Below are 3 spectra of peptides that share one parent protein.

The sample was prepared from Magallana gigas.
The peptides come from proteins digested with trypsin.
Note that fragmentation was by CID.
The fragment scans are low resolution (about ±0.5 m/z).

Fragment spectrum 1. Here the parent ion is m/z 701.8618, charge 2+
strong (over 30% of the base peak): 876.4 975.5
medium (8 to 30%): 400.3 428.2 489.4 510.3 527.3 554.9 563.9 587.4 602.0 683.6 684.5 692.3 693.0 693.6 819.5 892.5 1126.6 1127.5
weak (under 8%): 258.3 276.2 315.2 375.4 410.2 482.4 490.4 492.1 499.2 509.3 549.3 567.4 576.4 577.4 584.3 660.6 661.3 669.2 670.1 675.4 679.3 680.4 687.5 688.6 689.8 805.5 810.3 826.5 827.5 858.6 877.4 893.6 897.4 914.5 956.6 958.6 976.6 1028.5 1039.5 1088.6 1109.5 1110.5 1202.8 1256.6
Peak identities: {"y2 +EK": 276.2, "y3 +V": 375.4, "y4 +N": 489.4, "y5 +S": 576.4, "y7 +DQ": 819.5, "y8 +G": 876.4, "y9 +V": 975.5, "y10 +I": 1088.6, "y11 +N": 1202.8, "y11^2": 602.0, "b3 +SLN": 315.2, "b4 +I": 428.2, "b5 +V": 527.3, "b6 +G": 584.3, "b8 +DQ": 827.5, "b9 +S": 914.5, "b10 +N": 1028.5, "b11 +V": 1127.5, "b12 +E": 1256.6, "y2-H2O": 258.3, "b5-H2O": 509.3, "b5-NH3": 510.3, "b6-NH3": 567.4, "b8-NH3": 810.3, "b9-NH3": 897.4, "b11-H2O": 1109.5, "b11-NH3": 1110.5, "a4": 400.3, "a5": 499.2, "p-H2O^2": 693.0, "y4 iso1": 490.4, "y8 iso1": 877.4, "y9 iso1": 976.6}
First choice: SLNIVGDQSNVEK
ID confidence: 99%

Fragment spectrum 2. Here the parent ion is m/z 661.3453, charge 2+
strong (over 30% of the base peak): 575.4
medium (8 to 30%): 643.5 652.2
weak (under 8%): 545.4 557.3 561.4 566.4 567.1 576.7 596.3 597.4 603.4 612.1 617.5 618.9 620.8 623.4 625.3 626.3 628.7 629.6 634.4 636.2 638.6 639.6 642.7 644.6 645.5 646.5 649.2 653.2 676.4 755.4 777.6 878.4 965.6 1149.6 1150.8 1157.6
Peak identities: {"y8": 878.4, "y11 +PSS": 1149.6, "y11^2": 575.4, "b7": 646.5, "y11-H2O^2": 566.4, "p-H2O^2": 652.2}
First choice: ATPSSTTDSLTIK
ID confidence: 99%

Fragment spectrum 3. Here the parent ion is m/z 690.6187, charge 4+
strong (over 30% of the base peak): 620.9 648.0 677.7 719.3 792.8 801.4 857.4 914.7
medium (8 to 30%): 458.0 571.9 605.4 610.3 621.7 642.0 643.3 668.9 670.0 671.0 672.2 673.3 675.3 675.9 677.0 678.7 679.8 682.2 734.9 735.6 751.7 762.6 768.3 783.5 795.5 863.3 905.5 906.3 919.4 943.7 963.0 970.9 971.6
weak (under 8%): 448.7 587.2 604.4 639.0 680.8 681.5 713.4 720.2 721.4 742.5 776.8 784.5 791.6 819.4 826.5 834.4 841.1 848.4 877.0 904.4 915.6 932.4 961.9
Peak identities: {"y6": 673.3, "y7 +Q": 801.4, "y11^2": 620.9, "y12^2 +N": 677.7, "y13^2 +N": 734.9, "y14^2 +D": 792.8, "y15^2 +E": 857.4, "y16^2 +D": 914.7, "y17^3 +L": 648.0, "y19^3 +TL": 719.3, "y20^3 +F": 768.3, "y23^3 +SVV": 863.3, "b6": 605.4, "b8 +TL": 819.4, "b6-H2O": 587.2, "y7-H2O or y14-H2O^2": 783.5, "y17^2 or b18-H2O^2": 970.9}
First choice: ATSVVFTLLDEDNNPIQTQTKPVTK
ID confidence: 99%

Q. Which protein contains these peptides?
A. SCO-spondin (CGI_10022621, K1RAN3).